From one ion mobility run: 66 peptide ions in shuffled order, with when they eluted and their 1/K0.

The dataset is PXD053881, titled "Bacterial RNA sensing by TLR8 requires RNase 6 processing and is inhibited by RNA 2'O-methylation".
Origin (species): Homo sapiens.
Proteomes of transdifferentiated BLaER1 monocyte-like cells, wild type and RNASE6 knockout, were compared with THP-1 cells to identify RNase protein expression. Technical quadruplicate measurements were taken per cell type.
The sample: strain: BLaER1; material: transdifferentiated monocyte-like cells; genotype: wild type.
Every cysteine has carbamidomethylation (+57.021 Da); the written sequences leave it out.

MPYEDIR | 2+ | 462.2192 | 26.6 min | 0.843
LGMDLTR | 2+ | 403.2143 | 31.2 min | 0.749
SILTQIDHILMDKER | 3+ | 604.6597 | 80.8 min | 0.860
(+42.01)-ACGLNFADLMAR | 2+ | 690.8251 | 81.9 min | 0.945
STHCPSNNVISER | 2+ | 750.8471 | 9.2 min | 0.990
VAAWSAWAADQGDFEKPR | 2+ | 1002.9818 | 64.3 min | 1.231
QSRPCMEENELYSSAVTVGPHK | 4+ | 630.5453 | 43.4 min | 0.900
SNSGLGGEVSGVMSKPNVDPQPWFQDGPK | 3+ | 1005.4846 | 72.8 min | 1.007
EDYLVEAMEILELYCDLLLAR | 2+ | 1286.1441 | 95.5 min | 1.320
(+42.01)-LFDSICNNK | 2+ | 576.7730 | 58.4 min | 0.871
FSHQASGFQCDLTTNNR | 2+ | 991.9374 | 29.2 min | 1.127
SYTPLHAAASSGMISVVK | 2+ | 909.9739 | 53.0 min | 1.124
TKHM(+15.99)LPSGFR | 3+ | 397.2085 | 9.3 min | 0.743
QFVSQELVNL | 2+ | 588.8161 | 78.0 min | 0.894
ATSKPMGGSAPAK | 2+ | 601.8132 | 2.9 min | 0.909
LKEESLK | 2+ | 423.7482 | 6.5 min | 0.743
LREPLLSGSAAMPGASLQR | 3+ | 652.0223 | 56.7 min | 0.838
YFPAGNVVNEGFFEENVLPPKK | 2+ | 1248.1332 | 77.7 min | 1.356
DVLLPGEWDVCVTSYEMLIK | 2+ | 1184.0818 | 92.6 min | 1.260
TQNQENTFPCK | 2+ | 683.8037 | 12.1 min | 0.929
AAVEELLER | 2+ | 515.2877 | 45.9 min | 0.835
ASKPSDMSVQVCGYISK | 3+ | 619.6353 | 43.7 min | 0.829
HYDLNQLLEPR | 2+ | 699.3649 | 58.3 min | 0.984
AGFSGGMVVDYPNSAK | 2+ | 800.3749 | 52.2 min | 1.019
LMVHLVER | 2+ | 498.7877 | 29.7 min | 0.839
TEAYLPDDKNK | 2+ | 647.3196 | 12.0 min | 0.929
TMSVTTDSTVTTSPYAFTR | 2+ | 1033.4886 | 60.8 min | 1.176
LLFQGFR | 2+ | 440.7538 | 59.8 min | 0.770
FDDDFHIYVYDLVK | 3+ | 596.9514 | 83.9 min | 0.851
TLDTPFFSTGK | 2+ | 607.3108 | 61.8 min | 0.908
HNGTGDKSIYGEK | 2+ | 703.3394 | 6.4 min | 0.959
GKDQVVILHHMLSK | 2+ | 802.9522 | 29.3 min | 1.064
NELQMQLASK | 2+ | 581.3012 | 32.3 min | 0.886
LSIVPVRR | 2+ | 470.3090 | 24.2 min | 0.840
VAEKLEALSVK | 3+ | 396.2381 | 29.1 min | 0.761
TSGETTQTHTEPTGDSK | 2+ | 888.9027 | 4.2 min | 1.068
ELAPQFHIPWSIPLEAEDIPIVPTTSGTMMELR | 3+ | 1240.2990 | 93.4 min | 1.205
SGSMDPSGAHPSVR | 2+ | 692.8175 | 10.6 min | 0.945
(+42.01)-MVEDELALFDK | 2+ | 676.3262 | 89.8 min | 0.962
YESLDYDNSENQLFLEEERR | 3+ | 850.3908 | 62.7 min | 0.964
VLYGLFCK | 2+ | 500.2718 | 59.3 min | 0.821
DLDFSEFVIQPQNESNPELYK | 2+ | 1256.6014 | 86.1 min | 1.273
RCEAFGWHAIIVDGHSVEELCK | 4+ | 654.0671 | 64.8 min | 0.895
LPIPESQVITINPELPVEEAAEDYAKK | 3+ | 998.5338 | 84.9 min | 1.062
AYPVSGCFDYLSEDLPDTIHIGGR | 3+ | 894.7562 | 83.8 min | 0.959
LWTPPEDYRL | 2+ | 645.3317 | 69.3 min | 0.911
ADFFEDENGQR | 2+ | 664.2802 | 32.8 min | 0.923
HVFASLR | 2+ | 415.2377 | 14.2 min | 0.807
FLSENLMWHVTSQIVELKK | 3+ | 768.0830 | 82.5 min | 0.972
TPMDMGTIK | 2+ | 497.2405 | 29.6 min | 0.808
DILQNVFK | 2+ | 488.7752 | 70.1 min | 0.823
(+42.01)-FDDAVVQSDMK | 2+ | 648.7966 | 57.2 min | 0.926
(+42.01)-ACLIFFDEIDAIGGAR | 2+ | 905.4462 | 92.6 min | 1.104
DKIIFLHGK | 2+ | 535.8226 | 22.2 min | 0.865
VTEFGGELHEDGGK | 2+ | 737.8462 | 22.0 min | 0.995
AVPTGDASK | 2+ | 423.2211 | 4.8 min | 0.750
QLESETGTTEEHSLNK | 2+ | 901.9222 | 13.0 min | 1.163
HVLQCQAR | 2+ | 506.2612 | 4.0 min | 0.812
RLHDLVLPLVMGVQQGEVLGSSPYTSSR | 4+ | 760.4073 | 82.5 min | 0.892
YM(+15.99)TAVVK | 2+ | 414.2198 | 9.3 min | 0.817
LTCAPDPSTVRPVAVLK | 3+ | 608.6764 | 50.6 min | 0.900
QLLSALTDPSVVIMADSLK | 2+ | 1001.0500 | 89.2 min | 1.208
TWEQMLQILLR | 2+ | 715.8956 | 94.8 min | 0.982
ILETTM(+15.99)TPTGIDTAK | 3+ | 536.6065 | 34.9 min | 0.798
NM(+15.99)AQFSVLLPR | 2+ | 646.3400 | 64.3 min | 0.921
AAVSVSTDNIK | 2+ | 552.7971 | 21.9 min | 0.900